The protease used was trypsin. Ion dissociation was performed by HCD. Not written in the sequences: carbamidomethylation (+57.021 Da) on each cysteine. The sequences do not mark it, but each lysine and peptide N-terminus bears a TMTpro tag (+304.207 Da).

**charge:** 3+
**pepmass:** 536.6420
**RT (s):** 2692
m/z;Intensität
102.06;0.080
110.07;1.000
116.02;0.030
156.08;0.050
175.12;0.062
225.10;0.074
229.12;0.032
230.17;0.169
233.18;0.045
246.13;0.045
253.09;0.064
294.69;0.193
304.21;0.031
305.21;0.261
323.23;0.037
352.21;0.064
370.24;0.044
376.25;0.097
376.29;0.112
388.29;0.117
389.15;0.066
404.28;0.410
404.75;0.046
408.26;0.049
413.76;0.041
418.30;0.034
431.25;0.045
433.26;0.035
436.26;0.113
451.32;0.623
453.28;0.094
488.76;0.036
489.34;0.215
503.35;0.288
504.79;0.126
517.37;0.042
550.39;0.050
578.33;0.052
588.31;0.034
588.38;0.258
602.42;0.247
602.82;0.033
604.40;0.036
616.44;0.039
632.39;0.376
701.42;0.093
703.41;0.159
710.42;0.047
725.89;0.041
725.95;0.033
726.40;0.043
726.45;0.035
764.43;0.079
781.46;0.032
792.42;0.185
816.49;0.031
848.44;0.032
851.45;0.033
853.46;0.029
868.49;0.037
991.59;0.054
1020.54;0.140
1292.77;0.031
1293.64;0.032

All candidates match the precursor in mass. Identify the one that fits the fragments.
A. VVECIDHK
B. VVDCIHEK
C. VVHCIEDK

Pick A, VVECIDHK.

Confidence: almost certain
Annotation: 102.06 [immonium E] | 110.07 [immonium H] | 225.10 [internal DH-CO] | 229.12 [internal VE] | 253.09 [internal DH] | 294.69 [y2++] | 305.21 [whole tag] | 352.21 [y3++] | 376.29 [a1] | 389.15 [internal VEC] | 404.28 [b1] | 451.32 [y1] | 488.76 [y5++] | 503.35 [b2] | 588.38 [y2] | 602.82 [y7++] | 604.40 [a3] | 632.39 [b3] | 703.41 [y3] | 764.43 [a4] | 792.42 [b4] | 816.49 [y4] | 1020.54 [b6]
Apparently also in the isolation window: ALIHSACVK/3 at m/z 536.33, with 489.34 [b2] | 550.39 [y2] | 602.42 [b3] | 710.42 [y3] | 781.46 [y4] | 868.49 [y5]